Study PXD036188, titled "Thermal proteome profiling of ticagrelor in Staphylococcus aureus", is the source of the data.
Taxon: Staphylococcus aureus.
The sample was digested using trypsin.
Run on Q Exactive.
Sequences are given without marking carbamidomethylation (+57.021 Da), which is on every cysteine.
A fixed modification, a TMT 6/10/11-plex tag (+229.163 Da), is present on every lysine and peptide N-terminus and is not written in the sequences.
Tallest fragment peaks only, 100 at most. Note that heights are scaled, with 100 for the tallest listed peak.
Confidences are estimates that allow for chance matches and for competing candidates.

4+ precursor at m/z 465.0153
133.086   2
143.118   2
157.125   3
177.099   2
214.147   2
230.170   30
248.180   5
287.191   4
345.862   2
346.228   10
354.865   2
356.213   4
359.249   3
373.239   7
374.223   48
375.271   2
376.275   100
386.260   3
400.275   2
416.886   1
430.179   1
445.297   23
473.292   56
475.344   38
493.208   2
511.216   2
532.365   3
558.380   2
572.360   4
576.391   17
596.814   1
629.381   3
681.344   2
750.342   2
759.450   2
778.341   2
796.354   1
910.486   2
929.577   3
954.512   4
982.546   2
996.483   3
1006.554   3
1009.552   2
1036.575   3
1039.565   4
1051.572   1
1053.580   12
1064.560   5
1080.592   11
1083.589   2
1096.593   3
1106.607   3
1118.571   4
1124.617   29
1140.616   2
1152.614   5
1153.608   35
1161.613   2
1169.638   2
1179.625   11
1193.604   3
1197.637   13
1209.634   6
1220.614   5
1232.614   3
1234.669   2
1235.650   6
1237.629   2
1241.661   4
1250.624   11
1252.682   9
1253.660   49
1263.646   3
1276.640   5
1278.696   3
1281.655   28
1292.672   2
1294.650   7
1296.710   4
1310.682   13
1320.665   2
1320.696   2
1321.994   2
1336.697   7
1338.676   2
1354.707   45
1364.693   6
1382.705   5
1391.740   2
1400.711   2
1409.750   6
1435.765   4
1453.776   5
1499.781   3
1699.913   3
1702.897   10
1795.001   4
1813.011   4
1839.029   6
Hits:
* GSVVGTTLVAETVK, carrying a calcium ion in place of two protons (+37.947 Da) at an undetermined site	90%
Protein's organism: Staphylococcus aureus
Fragment annotation: 230.17 -> whole tag, 287.19 -> b1, 346.23 -> a2, 356.21 -> b2-H2O, 359.25 -> y1-NH3, 374.22 -> b2, 376.28 -> y1, 445.30 -> a3, 473.29 -> b3, 475.34 -> y2, 558.38 -> y3-H2O, 572.36 -> b4, 576.39 -> y3, 629.38 -> b5, 1009.55 -> y7-NH3, 1253.66 -> a11, 1263.65 -> b11-H2O, 1281.66 -> b11, 1354.71 -> a12, 1364.69 -> b12-H2O, 1382.71 -> b12